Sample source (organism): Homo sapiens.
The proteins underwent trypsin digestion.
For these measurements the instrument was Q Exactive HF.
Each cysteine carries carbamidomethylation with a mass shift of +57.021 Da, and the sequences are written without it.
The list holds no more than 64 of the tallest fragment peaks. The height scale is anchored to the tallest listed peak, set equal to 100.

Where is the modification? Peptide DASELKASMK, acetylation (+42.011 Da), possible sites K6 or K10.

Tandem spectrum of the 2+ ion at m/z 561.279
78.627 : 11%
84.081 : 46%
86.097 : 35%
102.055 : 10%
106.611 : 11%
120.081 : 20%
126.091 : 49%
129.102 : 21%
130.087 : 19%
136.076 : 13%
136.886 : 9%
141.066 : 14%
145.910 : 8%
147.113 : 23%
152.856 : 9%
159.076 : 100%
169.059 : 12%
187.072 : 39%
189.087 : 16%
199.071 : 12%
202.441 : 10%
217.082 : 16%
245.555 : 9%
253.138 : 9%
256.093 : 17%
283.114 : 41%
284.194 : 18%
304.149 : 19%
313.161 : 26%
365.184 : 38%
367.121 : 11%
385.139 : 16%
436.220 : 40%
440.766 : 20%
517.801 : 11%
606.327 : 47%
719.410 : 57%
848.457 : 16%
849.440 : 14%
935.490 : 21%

K6 carries the modification: DASELK(+42.01)ASMK. Checked against y1 at 147.113, y3 at 365.184 and y4 at 436.220: K6 fits, no fit for K10.

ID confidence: high
What each peak is:
| m/z | ion |
|---|---|
| 84.081 | immonium K-NH3 |
| 86.097 | immonium L/I |
| 102.055 | immonium E |
| 126.091 | immonium K(ac)-NH3 |
| 129.102 | y1-H2O |
| 130.087 | y1-NH3 |
| 147.113 | y1 |
| 159.076 | a2 |
| 169.059 | b2-H2O |
| 187.072 | b2 |
| 189.087 | internal SE-CO |
| 199.071 | internal SE-H2O |
| 217.082 | internal SE |
| 256.093 | b3-H2O |
| 284.194 | internal LK(+42.01) |
| 365.184 | y3 |
| 385.139 | b4-H2O |
| 436.220 | y4 |
| 606.327 | y5 |
| 719.410 | y6 |
| 848.457 | y7 |
| 935.490 | y8 |